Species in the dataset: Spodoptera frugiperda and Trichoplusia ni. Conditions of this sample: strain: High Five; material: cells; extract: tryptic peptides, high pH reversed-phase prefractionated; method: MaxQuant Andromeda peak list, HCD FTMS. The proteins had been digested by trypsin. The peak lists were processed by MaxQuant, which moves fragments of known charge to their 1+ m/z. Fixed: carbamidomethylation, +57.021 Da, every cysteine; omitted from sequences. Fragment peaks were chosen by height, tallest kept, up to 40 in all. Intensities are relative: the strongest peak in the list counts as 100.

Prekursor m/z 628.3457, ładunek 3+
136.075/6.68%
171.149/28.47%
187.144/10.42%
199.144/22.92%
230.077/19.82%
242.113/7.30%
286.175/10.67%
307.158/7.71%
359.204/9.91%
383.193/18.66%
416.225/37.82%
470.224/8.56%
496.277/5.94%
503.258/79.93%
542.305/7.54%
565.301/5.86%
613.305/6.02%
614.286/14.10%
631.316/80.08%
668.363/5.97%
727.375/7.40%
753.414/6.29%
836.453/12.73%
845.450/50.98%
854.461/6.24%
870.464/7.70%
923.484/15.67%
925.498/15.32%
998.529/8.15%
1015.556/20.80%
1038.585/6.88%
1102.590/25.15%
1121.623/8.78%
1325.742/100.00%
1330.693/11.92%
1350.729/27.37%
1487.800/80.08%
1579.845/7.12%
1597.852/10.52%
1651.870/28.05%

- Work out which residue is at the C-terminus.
  Arginine (R).

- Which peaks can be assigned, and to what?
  {"359.204": "y3", "416.225": "y4", "503.258": "y5", "631.316": "y6", "845.450": "y8", "1015.556": "y10", "1102.590": "y11", "1330.693": "y13", "1597.852": "y16", "199.144": "b2", "286.175": "b3", "668.363": "b7", "925.498": "b10", "1038.585": "b11", "613.305": "y6-18", "614.286": "y6-17", "307.158": "y6-18^2", "727.375": "y7-17", "998.529": "y10-17", "1579.845": "y16-18", "1121.623": "b12-18", "171.149": "a2", "242.113": "internal SPG", "383.193": "internal PGID", "496.277": "internal PGIDL"}

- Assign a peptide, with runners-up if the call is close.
  - VVSPGIDLSGLTLQSGPSR	99%

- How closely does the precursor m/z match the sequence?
  Using the theoretical m/z of 628.3459, one obtains an error of -0.4 ppm.

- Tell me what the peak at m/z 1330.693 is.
  Peak m/z 1330.693 -> y13: the last 13 residues (DLSGLTLQSGPSR), charge 1+.

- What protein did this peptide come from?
  Mothers against decapentaplegic homolog (LOC113499255, A0A7E5W4C3, Trichoplusia ni), residues 132 to 150.